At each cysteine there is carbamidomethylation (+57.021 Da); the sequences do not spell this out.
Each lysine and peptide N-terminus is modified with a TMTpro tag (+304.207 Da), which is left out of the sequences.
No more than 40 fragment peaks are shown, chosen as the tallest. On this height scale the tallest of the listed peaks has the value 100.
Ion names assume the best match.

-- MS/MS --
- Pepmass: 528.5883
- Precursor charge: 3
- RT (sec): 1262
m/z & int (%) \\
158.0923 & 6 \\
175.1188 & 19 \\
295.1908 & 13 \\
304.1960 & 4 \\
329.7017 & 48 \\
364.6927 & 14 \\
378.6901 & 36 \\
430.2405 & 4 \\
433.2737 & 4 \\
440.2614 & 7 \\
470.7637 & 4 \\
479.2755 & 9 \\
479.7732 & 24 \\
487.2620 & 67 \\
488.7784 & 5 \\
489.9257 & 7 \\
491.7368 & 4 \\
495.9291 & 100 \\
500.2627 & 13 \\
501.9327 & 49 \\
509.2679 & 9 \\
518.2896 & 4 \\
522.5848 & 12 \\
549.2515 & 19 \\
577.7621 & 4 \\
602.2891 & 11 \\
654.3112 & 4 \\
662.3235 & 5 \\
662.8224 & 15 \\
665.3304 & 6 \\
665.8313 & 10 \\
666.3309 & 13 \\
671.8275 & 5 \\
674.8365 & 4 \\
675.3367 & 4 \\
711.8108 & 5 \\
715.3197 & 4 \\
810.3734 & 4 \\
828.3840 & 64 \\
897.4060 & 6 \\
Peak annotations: 175.1188 -> y1, 430.2405 -> y4, 487.2620 -> y5, 602.2891 -> y6, 828.3840 -> y8, 433.2737 -> b2, 295.1908 -> b3^2, 378.6901 -> b4^2, 491.7368 -> b6^2, 549.2515 -> b7^2, 577.7621 -> b8^2, 158.0923 -> y1-NH3, 810.3734 -> y8-H2O, 897.4060 -> y9-H3PO4, 329.7017 -> b4-H3PO4^2, 500.2627 -> b7-H3PO4^2, 495.9291 -> prec-H3PO4^3, 522.5848 -> prec-H2O^3
Putative peptide: GARS[Phospho]PEDGPSAR
Confidence: high, 99%
Explained intensity: 67%
Bonds covered: 7 of 11
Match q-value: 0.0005
Protein's organism: Homo sapiens
Measured neutral mass: 1582.743 Da
Stretches of unproven order: G1-A2, P5-E6, P9-A11

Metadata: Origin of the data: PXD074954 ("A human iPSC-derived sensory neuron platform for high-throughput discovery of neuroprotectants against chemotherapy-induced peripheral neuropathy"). The sample was sourced from Homo sapiens. Digestion was done with trypsin. Spectra from Orbitrap Ascend, fragmentation method HCD.